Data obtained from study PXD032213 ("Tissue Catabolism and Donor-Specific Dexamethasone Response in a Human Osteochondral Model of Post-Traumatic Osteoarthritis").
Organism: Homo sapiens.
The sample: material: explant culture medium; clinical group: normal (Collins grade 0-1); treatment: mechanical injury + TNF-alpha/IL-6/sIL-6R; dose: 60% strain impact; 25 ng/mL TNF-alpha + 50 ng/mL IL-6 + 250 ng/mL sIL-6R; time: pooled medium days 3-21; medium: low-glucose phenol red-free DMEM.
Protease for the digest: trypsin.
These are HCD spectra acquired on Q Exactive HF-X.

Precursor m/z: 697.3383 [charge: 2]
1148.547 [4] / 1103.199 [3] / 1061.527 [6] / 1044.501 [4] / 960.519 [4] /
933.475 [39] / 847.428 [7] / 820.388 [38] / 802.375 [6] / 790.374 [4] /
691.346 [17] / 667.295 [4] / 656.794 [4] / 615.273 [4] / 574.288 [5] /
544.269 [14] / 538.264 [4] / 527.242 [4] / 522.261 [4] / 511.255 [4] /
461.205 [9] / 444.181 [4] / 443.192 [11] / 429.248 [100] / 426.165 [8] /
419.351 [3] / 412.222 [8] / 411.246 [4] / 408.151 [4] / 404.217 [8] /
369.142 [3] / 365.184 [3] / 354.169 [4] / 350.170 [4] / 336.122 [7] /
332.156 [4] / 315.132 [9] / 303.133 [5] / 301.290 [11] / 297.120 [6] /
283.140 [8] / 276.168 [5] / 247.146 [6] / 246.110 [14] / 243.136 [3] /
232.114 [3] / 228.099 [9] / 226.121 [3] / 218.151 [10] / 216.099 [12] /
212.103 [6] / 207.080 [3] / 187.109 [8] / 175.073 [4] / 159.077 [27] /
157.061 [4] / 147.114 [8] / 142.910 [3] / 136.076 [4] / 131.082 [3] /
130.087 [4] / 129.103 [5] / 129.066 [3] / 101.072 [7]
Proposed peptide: TGSSQLEFDPNAK (0.99)
Modifications: none
Molecular formula: C59H92N16O23
Monoisotopic mass: 1392.6521 Da
Error: +7.1 ppm
Explained intensity: 69%
From protein: Stromelysin-1 (MMP3, P08254)
Location: 451-463
Marked peaks:
147.114,y(1)+
218.151,y(2)+
429.248,y(4)+
691.346,y(6)+
820.388,y(7)+
933.475,y(8)+
1061.527,y(9)+
159.077,b(2)+
246.110,b(3)+
461.205,b(5)+
574.288,b(6)+
129.103,y(1)-H2O+
130.087,y(1)-NH3+
412.222,y(4)-NH3+
802.375,y(7)-H2O+
1044.501,y(9)-NH3+
522.261,y(9)-H2O++
228.099,b(3)-H2O+
315.132,b(4)-H2O+
443.192,b(5)-H2O+
131.082,a(2)+
157.061,int(SS-H2O)
175.073,int(SS)
212.103,int(PN)
216.099,int(SQ)
243.136,int(LE)
283.140,int(PNA)
303.133,int(SSQ)
101.072,immonium Q